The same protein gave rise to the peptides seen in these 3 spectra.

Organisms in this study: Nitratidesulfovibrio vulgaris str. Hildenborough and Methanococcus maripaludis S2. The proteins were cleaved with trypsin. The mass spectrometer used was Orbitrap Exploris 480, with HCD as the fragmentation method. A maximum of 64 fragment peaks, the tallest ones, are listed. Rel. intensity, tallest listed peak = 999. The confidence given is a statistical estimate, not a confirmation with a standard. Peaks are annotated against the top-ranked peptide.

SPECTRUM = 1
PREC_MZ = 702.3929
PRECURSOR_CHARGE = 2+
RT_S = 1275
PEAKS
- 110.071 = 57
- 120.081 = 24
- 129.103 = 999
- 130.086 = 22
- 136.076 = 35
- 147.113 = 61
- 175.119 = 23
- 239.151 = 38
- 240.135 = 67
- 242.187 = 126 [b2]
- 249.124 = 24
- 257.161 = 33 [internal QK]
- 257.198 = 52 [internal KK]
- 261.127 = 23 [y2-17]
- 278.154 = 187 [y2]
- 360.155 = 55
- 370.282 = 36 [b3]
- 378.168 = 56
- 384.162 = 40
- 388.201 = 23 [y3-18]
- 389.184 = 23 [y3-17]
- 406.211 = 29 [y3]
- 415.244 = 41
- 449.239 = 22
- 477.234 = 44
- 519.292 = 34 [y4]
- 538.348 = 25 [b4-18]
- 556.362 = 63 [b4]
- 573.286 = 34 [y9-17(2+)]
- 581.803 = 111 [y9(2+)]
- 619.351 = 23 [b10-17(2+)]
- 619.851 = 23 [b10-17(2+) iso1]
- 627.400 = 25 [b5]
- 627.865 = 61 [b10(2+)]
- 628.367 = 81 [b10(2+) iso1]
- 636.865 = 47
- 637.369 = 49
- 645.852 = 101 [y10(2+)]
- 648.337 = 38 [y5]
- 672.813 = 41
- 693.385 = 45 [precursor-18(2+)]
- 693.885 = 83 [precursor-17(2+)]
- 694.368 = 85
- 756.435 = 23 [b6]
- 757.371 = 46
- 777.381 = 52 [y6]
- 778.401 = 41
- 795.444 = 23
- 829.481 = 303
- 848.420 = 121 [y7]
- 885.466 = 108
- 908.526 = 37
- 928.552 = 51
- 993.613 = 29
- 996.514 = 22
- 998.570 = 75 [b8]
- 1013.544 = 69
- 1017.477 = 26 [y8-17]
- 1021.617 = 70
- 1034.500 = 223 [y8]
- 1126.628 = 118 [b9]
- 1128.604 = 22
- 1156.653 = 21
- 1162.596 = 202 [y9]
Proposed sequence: IKKWAEELQKM
Probability: 99%
Other candidates: nothing close

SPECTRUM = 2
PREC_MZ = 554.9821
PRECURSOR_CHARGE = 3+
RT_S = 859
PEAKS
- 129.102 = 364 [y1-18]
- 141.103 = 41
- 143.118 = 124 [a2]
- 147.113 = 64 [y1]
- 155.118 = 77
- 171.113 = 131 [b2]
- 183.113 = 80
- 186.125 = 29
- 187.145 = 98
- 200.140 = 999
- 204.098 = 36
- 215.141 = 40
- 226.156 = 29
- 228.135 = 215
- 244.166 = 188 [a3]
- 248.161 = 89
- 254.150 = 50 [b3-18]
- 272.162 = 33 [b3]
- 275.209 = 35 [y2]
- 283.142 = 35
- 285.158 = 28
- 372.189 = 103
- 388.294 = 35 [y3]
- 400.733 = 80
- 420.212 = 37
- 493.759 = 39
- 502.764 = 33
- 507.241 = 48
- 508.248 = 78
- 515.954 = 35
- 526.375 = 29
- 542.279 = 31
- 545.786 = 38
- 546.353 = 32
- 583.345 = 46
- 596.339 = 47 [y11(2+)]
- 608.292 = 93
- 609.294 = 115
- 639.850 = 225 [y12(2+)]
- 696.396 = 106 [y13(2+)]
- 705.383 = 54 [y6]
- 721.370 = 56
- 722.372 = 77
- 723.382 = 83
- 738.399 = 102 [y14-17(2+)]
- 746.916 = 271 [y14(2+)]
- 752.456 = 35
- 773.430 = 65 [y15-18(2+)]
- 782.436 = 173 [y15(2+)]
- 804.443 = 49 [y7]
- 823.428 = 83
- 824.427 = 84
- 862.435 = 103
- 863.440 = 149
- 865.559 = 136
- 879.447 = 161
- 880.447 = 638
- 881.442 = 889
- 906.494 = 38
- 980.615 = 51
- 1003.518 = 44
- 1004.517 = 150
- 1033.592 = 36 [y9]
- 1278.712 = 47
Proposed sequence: VATISSATKVSDDIKK
Probability: 99%
Other candidates: nothing close
Further peaks fit a co-eluting peptide: NIGTLTSGDTK [z=2] - b2 228.135, y2 248.161, b3 285.158, y4 420.212, y5 507.241, y6 608.292, y9 879.447

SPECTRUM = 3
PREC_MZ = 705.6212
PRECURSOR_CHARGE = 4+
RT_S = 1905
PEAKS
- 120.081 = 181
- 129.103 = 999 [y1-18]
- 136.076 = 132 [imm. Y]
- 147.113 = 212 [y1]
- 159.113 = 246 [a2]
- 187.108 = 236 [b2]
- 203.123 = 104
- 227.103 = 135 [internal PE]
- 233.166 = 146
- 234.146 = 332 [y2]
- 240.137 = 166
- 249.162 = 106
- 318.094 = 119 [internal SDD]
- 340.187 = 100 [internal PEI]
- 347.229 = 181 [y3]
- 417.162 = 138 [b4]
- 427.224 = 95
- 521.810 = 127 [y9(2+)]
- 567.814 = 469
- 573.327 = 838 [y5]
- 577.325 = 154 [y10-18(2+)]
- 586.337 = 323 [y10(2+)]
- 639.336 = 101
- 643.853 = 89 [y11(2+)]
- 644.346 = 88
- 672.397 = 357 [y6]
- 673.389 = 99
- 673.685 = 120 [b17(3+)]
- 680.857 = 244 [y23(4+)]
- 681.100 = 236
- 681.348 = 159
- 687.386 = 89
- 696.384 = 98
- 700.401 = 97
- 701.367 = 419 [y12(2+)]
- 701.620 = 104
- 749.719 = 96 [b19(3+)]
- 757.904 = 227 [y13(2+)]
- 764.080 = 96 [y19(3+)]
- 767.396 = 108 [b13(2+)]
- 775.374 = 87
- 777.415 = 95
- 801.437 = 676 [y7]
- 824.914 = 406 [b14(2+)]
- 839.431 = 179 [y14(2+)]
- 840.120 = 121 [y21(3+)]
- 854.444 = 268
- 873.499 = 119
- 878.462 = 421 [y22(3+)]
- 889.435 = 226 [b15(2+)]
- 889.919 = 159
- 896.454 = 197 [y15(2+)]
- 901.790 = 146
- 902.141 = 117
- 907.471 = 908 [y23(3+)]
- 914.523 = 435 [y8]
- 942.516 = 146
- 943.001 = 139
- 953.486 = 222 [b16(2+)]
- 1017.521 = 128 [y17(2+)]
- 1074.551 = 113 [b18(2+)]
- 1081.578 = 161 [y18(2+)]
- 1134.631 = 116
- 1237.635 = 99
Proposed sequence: VSDDIKKELNYLDDEKIEVPEISK
Probability: 99%
Other candidates: nothing close

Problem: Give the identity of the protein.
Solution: Flagella accessory protein D (flaD, Q6LWN9, Methanococcus maripaludis).

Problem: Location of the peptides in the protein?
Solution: VATISSATKVSDDIKK (96-111), VSDDIKKELNYLDDEKIEVPEISK (105-128), IKKWAEELQKM (312-322).

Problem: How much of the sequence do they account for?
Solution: 44 of its 322 residues (14%).